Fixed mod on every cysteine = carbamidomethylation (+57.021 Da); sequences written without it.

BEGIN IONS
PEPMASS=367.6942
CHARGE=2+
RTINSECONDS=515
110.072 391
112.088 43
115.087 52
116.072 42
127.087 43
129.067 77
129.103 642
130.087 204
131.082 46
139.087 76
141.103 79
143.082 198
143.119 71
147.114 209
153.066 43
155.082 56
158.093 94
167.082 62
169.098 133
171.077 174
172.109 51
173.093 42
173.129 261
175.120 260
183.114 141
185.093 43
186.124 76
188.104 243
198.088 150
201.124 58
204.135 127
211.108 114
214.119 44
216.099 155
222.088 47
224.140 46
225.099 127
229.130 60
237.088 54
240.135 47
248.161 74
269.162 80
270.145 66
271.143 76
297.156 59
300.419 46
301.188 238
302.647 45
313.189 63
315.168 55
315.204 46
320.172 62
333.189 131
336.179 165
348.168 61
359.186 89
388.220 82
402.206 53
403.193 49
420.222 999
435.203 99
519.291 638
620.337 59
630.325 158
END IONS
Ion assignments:
m/z 175.120: y1+ +R
m/z 333.189: y3+ +SA
m/z 420.222: y4+ +S
m/z 519.291: y5+ +V
m/z 620.337: y6+ +T
m/z 216.099: b2+ +NT
m/z 315.168: b3+ +V
m/z 158.093: y1-NH3+
m/z 229.130: y2-NH3+
m/z 403.193: y4-NH3+
m/z 198.088: b2-H2O+
m/z 297.156: b3-H2O+
m/z 188.104: a2+
m/z 112.088: R-NH3 immonium
Sequence: NTVSSAR (0.99)
Formula: C28H51N11O12
Monoisotopic mass: 733.3719 Da
Mass error: +2.7 ppm
Share of listed intensity explained: 36%
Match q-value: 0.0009
Taxon: Homo sapiens

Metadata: The biological source of the sample is Homo sapiens. The protease here was trypsin. Instrument used: Q Exactive. Fragmentation used: HCD.